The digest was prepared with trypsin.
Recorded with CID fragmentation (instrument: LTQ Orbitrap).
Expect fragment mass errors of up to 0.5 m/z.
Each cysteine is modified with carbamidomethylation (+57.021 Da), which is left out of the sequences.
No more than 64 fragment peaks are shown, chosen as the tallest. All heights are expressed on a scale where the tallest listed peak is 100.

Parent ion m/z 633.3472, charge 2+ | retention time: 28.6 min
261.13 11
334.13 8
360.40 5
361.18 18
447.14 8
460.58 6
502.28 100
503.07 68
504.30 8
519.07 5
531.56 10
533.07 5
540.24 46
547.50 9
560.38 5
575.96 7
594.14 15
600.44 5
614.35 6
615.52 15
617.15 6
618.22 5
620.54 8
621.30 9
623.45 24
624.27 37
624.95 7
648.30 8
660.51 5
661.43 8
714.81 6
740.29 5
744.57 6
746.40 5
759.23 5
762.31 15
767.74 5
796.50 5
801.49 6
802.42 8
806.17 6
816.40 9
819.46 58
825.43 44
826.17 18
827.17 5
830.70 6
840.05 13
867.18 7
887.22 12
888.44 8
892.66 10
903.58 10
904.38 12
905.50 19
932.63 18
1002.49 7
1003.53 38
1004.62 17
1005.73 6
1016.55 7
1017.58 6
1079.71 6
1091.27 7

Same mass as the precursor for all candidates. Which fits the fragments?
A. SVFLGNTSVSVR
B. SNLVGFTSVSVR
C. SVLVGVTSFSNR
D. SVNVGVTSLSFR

A fits best.

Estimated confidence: 0.99
Assignments: b3 = 334.13 | y3 = 361.18 | b4 = 447.14 | y10-H2O^2 = 531.56 | y10^2 = 540.24 | y5 = 547.50 | b6-H2O = 600.44 | parent-H2O^2 = 624.27 | y6 = 648.30 | y7-H2O = 744.57 | y7 = 762.31 | y8-H2O = 801.49 | y8-NH3 = 802.42 | y8 = 819.46 | b9 = 905.50 | y9 = 932.63 | y10 = 1079.71